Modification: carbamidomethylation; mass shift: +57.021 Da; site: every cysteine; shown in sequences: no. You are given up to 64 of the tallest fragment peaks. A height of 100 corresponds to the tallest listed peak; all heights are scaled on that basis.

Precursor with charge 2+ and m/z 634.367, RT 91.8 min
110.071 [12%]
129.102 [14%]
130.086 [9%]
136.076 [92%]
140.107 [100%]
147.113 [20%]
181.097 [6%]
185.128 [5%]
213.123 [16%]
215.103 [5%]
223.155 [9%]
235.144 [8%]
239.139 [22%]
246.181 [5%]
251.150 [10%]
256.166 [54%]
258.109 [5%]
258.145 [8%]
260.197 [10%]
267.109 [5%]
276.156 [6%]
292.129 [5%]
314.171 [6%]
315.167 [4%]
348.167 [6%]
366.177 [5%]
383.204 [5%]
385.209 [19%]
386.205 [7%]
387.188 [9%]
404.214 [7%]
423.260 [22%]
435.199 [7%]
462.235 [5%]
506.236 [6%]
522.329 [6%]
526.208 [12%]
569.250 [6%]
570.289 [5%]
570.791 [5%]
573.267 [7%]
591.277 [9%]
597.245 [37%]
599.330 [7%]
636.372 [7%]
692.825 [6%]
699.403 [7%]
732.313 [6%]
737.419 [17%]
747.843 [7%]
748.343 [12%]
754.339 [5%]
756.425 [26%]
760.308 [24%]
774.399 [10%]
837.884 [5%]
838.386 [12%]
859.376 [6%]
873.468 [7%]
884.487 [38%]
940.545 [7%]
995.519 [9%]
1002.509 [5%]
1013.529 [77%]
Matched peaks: 147.11 y_1+ | 246.18 y_2+ | 699.40 y_6+ | 756.43 y_7+ | 940.55 y_8+ | 215.10 b_2+ | 129.10 y_1-H2O+ | 130.09 y_1-NH3+
Call: VDLK(+56.03)GPQIDVK, uncertain
Measured neutral mass: 1266.719 Da

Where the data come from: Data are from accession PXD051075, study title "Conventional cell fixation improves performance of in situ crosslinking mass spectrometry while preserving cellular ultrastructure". Organisms in this study: Escherichia coli and Homo sapiens. Conditions of this sample: strain: A549; material: cells; treatment: 4% formaldehyde fixation; dose: 1 mM labeling reagent; time: 30 min labeling; medium: Ham's F-12K with 10% FBS. Cleavage enzyme: trypsin. MS2 spectra: HCD, acquired on Orbitrap Eclipse.